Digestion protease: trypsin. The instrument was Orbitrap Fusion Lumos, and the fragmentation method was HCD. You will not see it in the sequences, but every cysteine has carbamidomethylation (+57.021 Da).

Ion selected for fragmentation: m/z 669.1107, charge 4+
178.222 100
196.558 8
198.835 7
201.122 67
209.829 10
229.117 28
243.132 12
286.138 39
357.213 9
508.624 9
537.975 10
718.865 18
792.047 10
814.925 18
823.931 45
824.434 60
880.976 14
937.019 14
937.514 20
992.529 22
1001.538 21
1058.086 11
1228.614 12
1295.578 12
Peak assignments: 1228.614 y10; 718.865 y12 2+; 823.931 y14 2+; 937.019 y16 2+; 1001.538 y17 2+; 1058.086 y18 2+; 229.117 b2; 286.138 b3; 357.213 y3-H2O; 814.925 y14-H2O 2+; 992.529 y17-H2O 2+; 201.122 a2; 243.132 int IE; 824.434 y14 2+ isotope; 937.514 y16 2+ isotope
Assignment: DLGVSSIELLPIHAFVNDQHLLDK
Conf.: 0.90
Close rivals: none found
Mods: none | Chemical formula: C121H193N31O37 | Calculated monoisotopic mass: 2672.4174 Da | Mass error: -1.4 ppm | Backbone bonds with an ion: 8 of 23 | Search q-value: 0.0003 | Precursor neutral mass: 2672.414 Da | Residues whose order the peaks leave open: D1-L2, V4-S6, P11-I12, H13-A14, F15-K24